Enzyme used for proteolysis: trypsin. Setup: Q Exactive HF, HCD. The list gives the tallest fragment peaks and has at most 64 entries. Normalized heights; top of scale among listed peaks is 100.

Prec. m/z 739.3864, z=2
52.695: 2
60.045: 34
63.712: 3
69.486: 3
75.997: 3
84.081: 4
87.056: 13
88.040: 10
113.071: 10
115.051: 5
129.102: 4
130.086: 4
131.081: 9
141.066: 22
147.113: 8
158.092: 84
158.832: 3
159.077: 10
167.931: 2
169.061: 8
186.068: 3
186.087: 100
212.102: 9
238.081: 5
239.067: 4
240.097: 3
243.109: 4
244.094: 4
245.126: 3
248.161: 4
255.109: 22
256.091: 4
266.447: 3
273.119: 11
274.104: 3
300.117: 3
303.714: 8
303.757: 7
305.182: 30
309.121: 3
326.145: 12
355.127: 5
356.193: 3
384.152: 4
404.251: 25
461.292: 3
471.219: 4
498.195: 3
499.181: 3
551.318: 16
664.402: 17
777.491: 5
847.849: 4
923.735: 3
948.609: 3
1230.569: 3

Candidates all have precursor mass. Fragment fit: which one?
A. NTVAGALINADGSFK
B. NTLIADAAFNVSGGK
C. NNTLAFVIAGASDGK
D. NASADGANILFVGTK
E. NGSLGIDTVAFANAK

D, NASADGANILFVGTK. Count of matched b and y ions: 1 for A, 1 for B, 1 for C, 9 for D and 1 for E.

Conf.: 0.99
Fragment matches:
186.087	b2
158.092	a2
60.045	imm. S
305.182	y3
404.251	y4
141.066	AS-H2O internal
255.109	b3-H2O
664.402	y6
551.318	y5
87.056	a1
326.145	b4-H2O
273.119	b3
159.077	AS internal
88.040	imm. D
131.081	AS-CO internal
147.113	y1
169.061	b2-NH3
777.491	y7
256.091	b3-NH3
244.094	ADG internal
248.161	y2
130.086	y1-NH3
129.102	y1-H2O
243.109	GAN internal
84.081	imm. K-NH3
498.195	b6-H2O
499.181	b6-NH3
245.126	a3
356.193	GANI internal
274.104	SAD internal